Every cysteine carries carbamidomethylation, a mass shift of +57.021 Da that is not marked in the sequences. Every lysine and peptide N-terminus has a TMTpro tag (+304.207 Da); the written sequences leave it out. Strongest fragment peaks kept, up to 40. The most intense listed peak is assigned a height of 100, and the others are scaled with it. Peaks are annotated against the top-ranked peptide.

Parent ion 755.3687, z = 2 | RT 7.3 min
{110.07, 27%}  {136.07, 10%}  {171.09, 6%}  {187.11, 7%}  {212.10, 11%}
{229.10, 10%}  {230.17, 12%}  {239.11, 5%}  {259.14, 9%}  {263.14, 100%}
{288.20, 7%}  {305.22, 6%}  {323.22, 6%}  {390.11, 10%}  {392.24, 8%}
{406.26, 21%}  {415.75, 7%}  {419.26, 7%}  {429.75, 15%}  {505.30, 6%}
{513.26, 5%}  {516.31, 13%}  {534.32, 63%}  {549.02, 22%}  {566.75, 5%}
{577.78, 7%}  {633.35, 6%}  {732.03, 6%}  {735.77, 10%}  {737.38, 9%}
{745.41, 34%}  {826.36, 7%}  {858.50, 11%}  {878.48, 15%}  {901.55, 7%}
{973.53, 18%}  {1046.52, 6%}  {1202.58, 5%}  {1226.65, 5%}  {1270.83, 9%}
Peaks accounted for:
internal PN	212.10
y2	263.14
whole tag	305.22
internal DNC	390.11
b1	406.26
b2-H2O	516.31
b2	534.32
b4	745.41
b5	858.50
b6	973.53
Suggested sequence: TQPNLDNCPF 0.99
Modifications: only the fixed ones
Calculated monoisotopic mass: 1508.7254 Da
Error: -1.7 ppm
Intensity explained: 52%
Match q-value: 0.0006
Source protein: Cystatin-C (CST3, P01034)
Observed mass: 1508.723 Da
Specificity: one end was not made by the enzyme
Residues whose order the peaks leave open: P3-N4, N7-C8, P9-F10

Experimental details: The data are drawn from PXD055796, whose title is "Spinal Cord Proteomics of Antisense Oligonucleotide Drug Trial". The material is from Homo sapiens. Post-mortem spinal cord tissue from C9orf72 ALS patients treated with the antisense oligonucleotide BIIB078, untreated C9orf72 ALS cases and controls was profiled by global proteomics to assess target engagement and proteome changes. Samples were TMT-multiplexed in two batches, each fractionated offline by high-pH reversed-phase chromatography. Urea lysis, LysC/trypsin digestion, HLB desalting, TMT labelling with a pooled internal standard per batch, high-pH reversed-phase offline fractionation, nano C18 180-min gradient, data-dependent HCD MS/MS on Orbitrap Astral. The sample: run type: fraction series; material: spinal cord tissue; extract: high-pH reversed-phase peptide fraction; fraction: 56. For digestion, trypsin was used. Setup: Orbitrap Astral, HCD.